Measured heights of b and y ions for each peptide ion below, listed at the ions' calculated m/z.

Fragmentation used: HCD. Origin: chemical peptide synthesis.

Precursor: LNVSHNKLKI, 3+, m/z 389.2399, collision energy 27
BEGIN PEAKS
mz = 132.10 | rel_int = 8 | annotation = y1
mz = 228.13 | rel_int = 30 | annotation = b2
mz = 260.20 | rel_int = 28 | annotation = y2
mz = 308.21 | rel_int = 2 | annotation = y5 2+
mz = 373.28 | rel_int = 6 | annotation = y3
mz = 376.74 | rel_int = 25 | annotation = y6 2+
mz = 420.26 | rel_int = 57 | annotation = y7 2+
mz = 453.76 | rel_int = 2 | annotation = b8 2+
mz = 469.79 | rel_int = 61 | annotation = y8 2+
mz = 501.38 | rel_int = 6 | annotation = y4
mz = 517.81 | rel_int = 9 | annotation = b9 2+
mz = 526.81 | rel_int = 100 | annotation = y9 2+
mz = 615.42 | rel_int = 15 | annotation = y5
mz = 752.48 | rel_int = 13 | annotation = y6
mz = 793.43 | rel_int = 17 | annotation = b7
mz = 839.51 | rel_int = 35 | annotation = y7
END PEAKS

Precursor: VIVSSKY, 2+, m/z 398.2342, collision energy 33
BEGIN PEAKS
mz = 182.08 | rel_int = 88 | annotation = y1
mz = 213.16 | rel_int = 83 | annotation = b2
mz = 310.18 | rel_int = 84 | annotation = y2
mz = 397.21 | rel_int = 52 | annotation = y3
mz = 484.24 | rel_int = 85 | annotation = y4
mz = 583.31 | rel_int = 100 | annotation = y5
mz = 696.39 | rel_int = 14 | annotation = y6
END PEAKS

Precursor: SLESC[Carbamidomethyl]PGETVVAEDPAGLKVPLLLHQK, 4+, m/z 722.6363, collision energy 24
BEGIN PEAKS
mz = 147.11 | rel_int = 3 | annotation = y1
mz = 201.12 | rel_int = 30 | annotation = b2
mz = 330.17 | rel_int = 9 | annotation = b3
mz = 412.23 | rel_int = 3 | annotation = y3
mz = 417.20 | rel_int = 4 | annotation = b4
mz = 424.77 | rel_int = 4 | annotation = y7 2+
mz = 471.97 | rel_int = 8 | annotation = y13 3+
mz = 577.01 | rel_int = 4 | annotation = y16 3+
mz = 577.23 | rel_int = 12 | annotation = b5
mz = 610.03 | rel_int = 9 | annotation = y17 3+
mz = 707.45 | rel_int = 34 | annotation = y13 2+
mz = 764.96 | rel_int = 17 | annotation = y14 2+
mz = 771.11 | rel_int = 34 | annotation = y22 3+
mz = 824.45 | rel_int = 8 | annotation = y23 3+
mz = 829.49 | rel_int = 35 | annotation = y15 2+
mz = 848.54 | rel_int = 14 | annotation = y7
mz = 860.35 | rel_int = 11 | annotation = b8
mz = 865.00 | rel_int = 85 | annotation = y16 2+
mz = 896.47 | rel_int = 11 | annotation = y25 3+
mz = 914.54 | rel_int = 100 | annotation = y17 2+
mz = 961.39 | rel_int = 21 | annotation = b9
mz = 964.07 | rel_int = 11 | annotation = y18 2+
mz = 1014.60 | rel_int = 10 | annotation = y19 2+
mz = 1060.46 | rel_int = 15 | annotation = b10
mz = 1107.63 | rel_int = 2 | annotation = y21 2+
mz = 1156.15 | rel_int = 16 | annotation = y22 2+
mz = 1159.53 | rel_int = 3 | annotation = b11
END PEAKS

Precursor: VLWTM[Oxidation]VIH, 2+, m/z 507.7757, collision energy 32
BEGIN PEAKS
mz = 156.08 | rel_int = 57 | annotation = y1
mz = 213.16 | rel_int = 50 | annotation = b2
mz = 269.16 | rel_int = 41 | annotation = y2
mz = 368.23 | rel_int = 18 | annotation = y3
mz = 401.70 | rel_int = 17 | annotation = y6 2+
mz = 515.26 | rel_int = 33 | annotation = y4
mz = 616.31 | rel_int = 67 | annotation = y5
mz = 647.32 | rel_int = 18 | annotation = b5
mz = 802.39 | rel_int = 100 | annotation = y6
END PEAKS

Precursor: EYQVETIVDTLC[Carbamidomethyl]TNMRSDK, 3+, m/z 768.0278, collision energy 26
BEGIN PEAKS
mz = 147.11 | rel_int = 3 | annotation = y1
mz = 293.11 | rel_int = 7 | annotation = b2
mz = 421.17 | rel_int = 13 | annotation = b3
mz = 520.24 | rel_int = 3 | annotation = b4
mz = 613.29 | rel_int = 1 | annotation = y10 2+
mz = 670.80 | rel_int = 9 | annotation = y11 2+
mz = 720.33 | rel_int = 30 | annotation = y12 2+
mz = 750.36 | rel_int = 6 | annotation = y6
mz = 776.88 | rel_int = 23 | annotation = y13 2+
mz = 827.40 | rel_int = 59 | annotation = y14 2+
mz = 891.92 | rel_int = 100 | annotation = y15 2+
mz = 941.46 | rel_int = 76 | annotation = y16 2+
mz = 1005.49 | rel_int = 27 | annotation = y17 2+
mz = 1011.43 | rel_int = 4 | annotation = y8
mz = 1020.97 | rel_int = 1 | annotation = b17 2+
END PEAKS

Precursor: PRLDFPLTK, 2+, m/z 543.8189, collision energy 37
BEGIN PEAKS
mz = 147.11 | rel_int = 32 | annotation = y1
mz = 241.64 | rel_int = 5 | annotation = b4 2+
mz = 248.16 | rel_int = 45 | annotation = y2
mz = 254.16 | rel_int = 9 | annotation = b2
mz = 315.17 | rel_int = 7 | annotation = b5 2+
mz = 361.24 | rel_int = 3 | annotation = y3
mz = 363.70 | rel_int = 36 | annotation = b6 2+
mz = 367.25 | rel_int = 2 | annotation = b3
mz = 420.24 | rel_int = 1 | annotation = b7 2+
mz = 458.30 | rel_int = 9 | annotation = y4
mz = 470.77 | rel_int = 2 | annotation = b8 2+
mz = 482.27 | rel_int = 74 | annotation = b4
mz = 605.37 | rel_int = 6 | annotation = y5
mz = 629.34 | rel_int = 100 | annotation = b5
mz = 726.39 | rel_int = 6 | annotation = b6
mz = 833.48 | rel_int = 2 | annotation = y7
mz = 839.48 | rel_int = 30 | annotation = b7
mz = 940.53 | rel_int = 4 | annotation = b8
END PEAKS

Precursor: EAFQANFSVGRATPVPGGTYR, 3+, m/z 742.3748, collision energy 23
BEGIN PEAKS
mz = 201.09 | rel_int = 14 | annotation = b2
mz = 277.14 | rel_int = 2 | annotation = y5 2+
mz = 325.67 | rel_int = 22 | annotation = y6 2+
mz = 348.16 | rel_int = 7 | annotation = b3
mz = 423.73 | rel_int = 7 | annotation = y8 2+
mz = 474.25 | rel_int = 3 | annotation = y9 2+
mz = 476.21 | rel_int = 7 | annotation = b4
mz = 547.25 | rel_int = 7 | annotation = b5
mz = 553.27 | rel_int = 2 | annotation = y5
mz = 587.82 | rel_int = 2 | annotation = y11 2+
mz = 604.30 | rel_int = 4 | annotation = b11 2+
mz = 616.33 | rel_int = 20 | annotation = y12 2+
mz = 639.81 | rel_int = 4 | annotation = b12 2+
mz = 650.33 | rel_int = 49 | annotation = y6
mz = 665.86 | rel_int = 10 | annotation = y13 2+
mz = 690.34 | rel_int = 9 | annotation = b13 2+
mz = 709.38 | rel_int = 35 | annotation = y14 2+
mz = 738.87 | rel_int = 2 | annotation = b14 2+
mz = 749.39 | rel_int = 2 | annotation = y7
mz = 782.92 | rel_int = 32 | annotation = y15 2+
mz = 788.40 | rel_int = 2 | annotation = b15 2+
mz = 808.36 | rel_int = 3 | annotation = b7
mz = 839.94 | rel_int = 66 | annotation = y16 2+
mz = 846.45 | rel_int = 64 | annotation = y8
mz = 875.46 | rel_int = 100 | annotation = y17 2+
mz = 939.48 | rel_int = 47 | annotation = y18 2+
mz = 947.49 | rel_int = 4 | annotation = y9
mz = 1013.02 | rel_int = 19 | annotation = y19 2+
mz = 1018.53 | rel_int = 3 | annotation = y10
mz = 1048.54 | rel_int = 1 | annotation = y20 2+
mz = 1379.67 | rel_int = 4 | annotation = b13
END PEAKS

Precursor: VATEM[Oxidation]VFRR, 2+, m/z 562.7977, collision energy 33
BEGIN PEAKS
mz = 171.11 | rel_int = 52 | annotation = b2
mz = 175.12 | rel_int = 100 | annotation = y1
mz = 272.16 | rel_int = 19 | annotation = b3
mz = 362.70 | rel_int = 26 | annotation = y5 2+
mz = 401.20 | rel_int = 7 | annotation = b4
mz = 427.22 | rel_int = 9 | annotation = y6 2+
mz = 477.74 | rel_int = 22 | annotation = y7 2+
mz = 513.26 | rel_int = 35 | annotation = y8 2+
mz = 577.36 | rel_int = 11 | annotation = y4
mz = 724.39 | rel_int = 6 | annotation = y5
mz = 853.43 | rel_int = 4 | annotation = y6
mz = 950.48 | rel_int = 18 | annotation = b8
mz = 954.48 | rel_int = 9 | annotation = y7
END PEAKS